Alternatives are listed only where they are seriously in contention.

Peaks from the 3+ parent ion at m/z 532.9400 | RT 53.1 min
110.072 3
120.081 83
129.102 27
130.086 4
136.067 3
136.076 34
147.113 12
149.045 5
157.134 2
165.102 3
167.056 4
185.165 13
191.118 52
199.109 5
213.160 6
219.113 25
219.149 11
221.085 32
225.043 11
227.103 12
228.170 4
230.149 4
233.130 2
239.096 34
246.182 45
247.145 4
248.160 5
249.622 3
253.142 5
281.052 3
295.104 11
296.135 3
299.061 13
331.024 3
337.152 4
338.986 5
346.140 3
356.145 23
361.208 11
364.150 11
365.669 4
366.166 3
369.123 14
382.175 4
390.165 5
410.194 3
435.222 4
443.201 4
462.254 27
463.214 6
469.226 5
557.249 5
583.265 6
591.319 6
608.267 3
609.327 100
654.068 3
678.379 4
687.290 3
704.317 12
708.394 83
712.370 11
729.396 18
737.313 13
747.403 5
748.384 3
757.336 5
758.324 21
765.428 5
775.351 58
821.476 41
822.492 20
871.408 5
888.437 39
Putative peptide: GTHFNFAIVFTDVK as its M+1 isotope - 0.90
PTMs: none
Elemental formula: C76H110N18O20
Monoisotopic mass: 1594.8144 Da
Bonds covered: 11 of 13
Ion assignments: [(609.327, "y(5)"), (120.081, "immonium F"), (708.394, "y(6)"), (775.351, "b(7)"), (191.118, "int(FA-28)"), (246.182, "y(2)"), (821.476, "y(7)"), (888.437, "b(8)"), (129.102, "y(1)-18"), (462.254, "y(4)"), (219.113, "int(FA)"), (758.324, "b(7)-17"), (185.165, "int(IV-28)"), (704.317, "b(6)"), (147.113, "y(1)"), (364.150, "int(FTD)"), (361.208, "y(3)"), (219.149, "int(VF-28)"), (591.319, "y(5)-18"), (213.160, "int(IV)"), (557.249, "b(5)"), (871.408, "b(8)-17"), (757.336, "b(7)-18"), (247.145, "int(VF)"), (228.170, "y(2)-18"), (443.201, "b(4)"), (130.086, "y(1)-17"), (110.072, "immonium H"), (687.290, "b(6)-17"), (346.140, "int(FTD-18)"), (296.135, "b(3)")]

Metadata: Sample origin: Homo sapiens. Proteins were cut into peptides with trypsin. The data were collected using HCD fragmentation.